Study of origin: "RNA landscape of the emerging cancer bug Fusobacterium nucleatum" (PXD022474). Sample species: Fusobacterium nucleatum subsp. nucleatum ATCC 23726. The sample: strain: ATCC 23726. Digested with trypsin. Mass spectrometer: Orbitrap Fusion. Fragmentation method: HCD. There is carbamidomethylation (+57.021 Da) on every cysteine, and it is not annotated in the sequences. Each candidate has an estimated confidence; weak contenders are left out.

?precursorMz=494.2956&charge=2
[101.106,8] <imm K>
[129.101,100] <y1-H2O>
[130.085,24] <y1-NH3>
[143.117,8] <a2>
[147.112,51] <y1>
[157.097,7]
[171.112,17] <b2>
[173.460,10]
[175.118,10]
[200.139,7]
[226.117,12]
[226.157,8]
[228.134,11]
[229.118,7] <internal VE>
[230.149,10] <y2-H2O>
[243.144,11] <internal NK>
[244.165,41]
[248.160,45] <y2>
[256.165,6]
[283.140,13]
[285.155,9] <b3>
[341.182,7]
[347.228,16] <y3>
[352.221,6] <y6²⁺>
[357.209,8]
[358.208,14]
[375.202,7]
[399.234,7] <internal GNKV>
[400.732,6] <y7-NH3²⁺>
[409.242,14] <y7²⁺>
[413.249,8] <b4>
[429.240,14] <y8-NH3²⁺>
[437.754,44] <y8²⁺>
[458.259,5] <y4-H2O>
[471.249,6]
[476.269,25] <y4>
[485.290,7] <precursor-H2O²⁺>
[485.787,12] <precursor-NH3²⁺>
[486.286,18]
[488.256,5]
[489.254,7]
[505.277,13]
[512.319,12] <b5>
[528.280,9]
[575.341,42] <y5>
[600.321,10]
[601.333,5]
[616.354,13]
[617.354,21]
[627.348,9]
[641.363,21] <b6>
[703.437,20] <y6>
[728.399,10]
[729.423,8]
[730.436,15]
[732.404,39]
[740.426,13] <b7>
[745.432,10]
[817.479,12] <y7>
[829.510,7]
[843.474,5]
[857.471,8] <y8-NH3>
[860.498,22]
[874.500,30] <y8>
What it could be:
#1 LGNKVEVTK	0.99
Mods: none
Elemental formula: C43H78N12O14
Calculated monoisotopic mass: 986.5760 Da
Matched intensity: 61%
Taxon: Fusobacterium nucleatum
Likely also present: KKNIFNPK/2 at m/z 494.80, with 244.165 [y2]; 358.208 [y3]; 505.277 [y4]; 732.404 [y6]; 745.432 [b6]; 860.498 [y7]